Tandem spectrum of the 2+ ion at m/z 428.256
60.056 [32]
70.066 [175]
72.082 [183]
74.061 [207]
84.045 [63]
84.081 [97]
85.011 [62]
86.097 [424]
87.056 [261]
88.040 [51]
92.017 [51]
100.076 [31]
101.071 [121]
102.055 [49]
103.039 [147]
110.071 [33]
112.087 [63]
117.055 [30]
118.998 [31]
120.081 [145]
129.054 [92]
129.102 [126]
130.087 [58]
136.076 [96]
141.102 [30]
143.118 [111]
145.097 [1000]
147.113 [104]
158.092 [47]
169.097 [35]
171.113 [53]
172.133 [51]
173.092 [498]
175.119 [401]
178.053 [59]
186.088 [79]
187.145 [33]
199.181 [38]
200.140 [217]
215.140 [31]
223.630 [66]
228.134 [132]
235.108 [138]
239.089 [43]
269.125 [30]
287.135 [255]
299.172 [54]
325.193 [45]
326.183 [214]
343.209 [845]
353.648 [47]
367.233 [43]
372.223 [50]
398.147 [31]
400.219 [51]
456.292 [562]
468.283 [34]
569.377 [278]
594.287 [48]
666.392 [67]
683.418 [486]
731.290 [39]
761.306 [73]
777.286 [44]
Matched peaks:
Imm-P 70.07
a1 74.06
Imm-L/I 86.10
Imm-N 87.06
Imm-R-NH3 112.09
int PA-CO 141.10
a2 145.10
y1-NH3 158.09
int PA 169.10
b2 173.09
y1 175.12
int AN 186.09
int NL-CO 200.14
int NL 228.13
b3-H2O 269.13
b3 287.14
int ANL 299.17
y3-NH3 326.18
y3 343.21
a4 372.22
b4 400.22
y4 456.29
y5 569.38
y6-NH3 666.39
y6 683.42
Candidates:
* TANLLPAR	near certain
Explained intensity: 71%
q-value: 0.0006
Observed mass: 854.497 Da
Cleavage: one end was not made by the enzyme
Order not fixed by the main ion series: T1-A2, P6-A7

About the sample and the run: Species in the dataset: Chlamydomonas reinhardtii and Saccharomyces cerevisiae. Recorded for this sample: material: cell lysate; medium: full medium with 2% glucose; extract: GFP-Trap co-immunoprecipitation, on-bead tryptic digest. The peptides result from digestion with trypsin. Instrument | Q Exactive HF. Multiply charged fragments may be listed at their singly charged m/z, since the data were charge-deconvoluted.